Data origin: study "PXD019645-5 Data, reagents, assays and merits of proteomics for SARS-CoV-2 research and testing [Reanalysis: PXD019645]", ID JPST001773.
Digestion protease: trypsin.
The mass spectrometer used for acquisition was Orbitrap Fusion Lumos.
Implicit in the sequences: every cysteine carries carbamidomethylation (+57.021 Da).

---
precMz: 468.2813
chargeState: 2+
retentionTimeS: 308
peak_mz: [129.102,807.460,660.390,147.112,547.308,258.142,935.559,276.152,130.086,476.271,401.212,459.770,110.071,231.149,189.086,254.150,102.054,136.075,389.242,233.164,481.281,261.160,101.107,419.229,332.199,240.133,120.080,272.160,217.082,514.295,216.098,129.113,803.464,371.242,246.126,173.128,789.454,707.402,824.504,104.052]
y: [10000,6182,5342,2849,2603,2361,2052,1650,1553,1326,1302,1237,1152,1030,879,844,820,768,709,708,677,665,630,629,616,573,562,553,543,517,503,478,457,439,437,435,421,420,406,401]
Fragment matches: y1 +K = 147.112, y2 +E = 276.152, y3 +I = 389.242, y4 +S = 476.271, y5 +A = 547.308, y6 +I = 660.390, y7 +F = 807.460, b7 = 789.454, y1-H2O = 129.102, y1-NH3 = 130.086, y2-H2O = 258.142, b3-H2O = 371.242, a1 = 101.107, precursor-NH3^2 = 459.770, precursor = 935.559, FI-CO internal = 233.164, IAS-H2O internal = 254.150, FI internal = 261.160, IAS internal = 272.160, FIA internal = 332.199, FIAS internal = 419.229, E immonium = 102.054, F immonium = 120.080
Likeliest peptide: KFIASIEK
How sure: near certain
Runners-up: none
Modified residues: none; Formula: C44H74N10O12; Bond coverage: 7 of 7; Observed mass: 934.548 Da; Residues whose order the peaks leave open: none